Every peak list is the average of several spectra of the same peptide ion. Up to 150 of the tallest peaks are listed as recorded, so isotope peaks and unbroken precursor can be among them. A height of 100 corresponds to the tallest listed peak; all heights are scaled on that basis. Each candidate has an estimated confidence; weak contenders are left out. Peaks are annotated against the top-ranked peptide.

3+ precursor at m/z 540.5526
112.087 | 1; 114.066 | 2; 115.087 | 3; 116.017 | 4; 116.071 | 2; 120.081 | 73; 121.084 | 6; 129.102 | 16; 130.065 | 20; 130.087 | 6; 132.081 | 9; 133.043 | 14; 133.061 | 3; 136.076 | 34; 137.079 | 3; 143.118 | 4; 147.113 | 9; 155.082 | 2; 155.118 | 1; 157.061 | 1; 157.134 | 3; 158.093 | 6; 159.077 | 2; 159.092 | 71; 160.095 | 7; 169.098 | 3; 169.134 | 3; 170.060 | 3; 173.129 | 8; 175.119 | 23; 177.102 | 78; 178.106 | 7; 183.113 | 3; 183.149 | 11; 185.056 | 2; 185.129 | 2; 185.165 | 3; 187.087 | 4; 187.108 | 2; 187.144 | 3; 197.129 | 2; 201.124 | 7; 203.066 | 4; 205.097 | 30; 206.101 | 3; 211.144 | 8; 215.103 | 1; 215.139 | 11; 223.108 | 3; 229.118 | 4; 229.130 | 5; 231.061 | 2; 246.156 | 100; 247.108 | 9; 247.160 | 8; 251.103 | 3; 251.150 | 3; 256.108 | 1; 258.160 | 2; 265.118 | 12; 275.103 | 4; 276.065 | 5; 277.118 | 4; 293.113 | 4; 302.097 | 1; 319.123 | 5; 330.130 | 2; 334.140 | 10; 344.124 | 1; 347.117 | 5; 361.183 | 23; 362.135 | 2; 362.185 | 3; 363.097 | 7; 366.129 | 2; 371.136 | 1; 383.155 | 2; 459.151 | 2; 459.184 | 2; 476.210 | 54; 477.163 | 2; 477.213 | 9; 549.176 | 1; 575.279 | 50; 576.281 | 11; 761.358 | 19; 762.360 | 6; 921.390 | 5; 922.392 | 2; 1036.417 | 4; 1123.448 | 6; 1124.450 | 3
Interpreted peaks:
mz,ion
175.12,y1
246.16,y2
361.18,y3
476.21,y4
575.28,y5
761.36,y6
921.39,y7
1036.42,y8
1123.45,y9
205.10,b2
334.14,b3
158.09,y1-NH3
229.13,y2-NH3
459.18,y4-NH3
187.09,b2-H2O
177.10,a2
185.06,internal-SD-H2O
187.11,internal-VD-CO
203.07,internal-SD
215.10,internal-VD
223.11,internal-YS-CO
231.06,internal-DD
251.10,internal-YS
265.12,internal-EY-CO
275.10,internal-EY-H2O
276.07,internal-DC[Carbamidomethyl]
277.12,internal-FE
293.11,internal-EY
302.10,internal-DDA
319.12,internal-C[Carbamidomethyl]W-CO
330.13,internal-VDD
347.12,internal-C[Carbamidomethyl]W
363.10,internal-SDC[Carbamidomethyl]
366.13,internal-YSD
549.18,internal-SDC[Carbamidomethyl]W
112.09,R-NH3 immonium
120.08,F immonium
133.04,C(cam) immonium
136.08,Y immonium
159.09,W immonium
121.08,F immonium M+1
137.08,Y immonium M+1
160.10,W immonium M+1
178.11,a2 M+1
206.10,b2 M+1
247.16,y2 M+1
362.19,y3 M+1
477.21,y4 M+1
576.28,y5 M+1
762.36,y6 M+1
922.39,y7 M+1
1124.45,y9 M+1
Suggested sequence: GFEYSDC[Carbamidomethyl]WVDDAR
Probability: 99%
Mods: carbamidomethylation on C7 | Formula: C70H94N18O25S | Calculated monoisotopic mass: 1618.6358 Da | Explained intensity: 80% | Cleavages seen: 11 of 12 | Residues the ladder does not order: G1-F2

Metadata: Sample species: Escherichia coli. Fragmentation: HCD.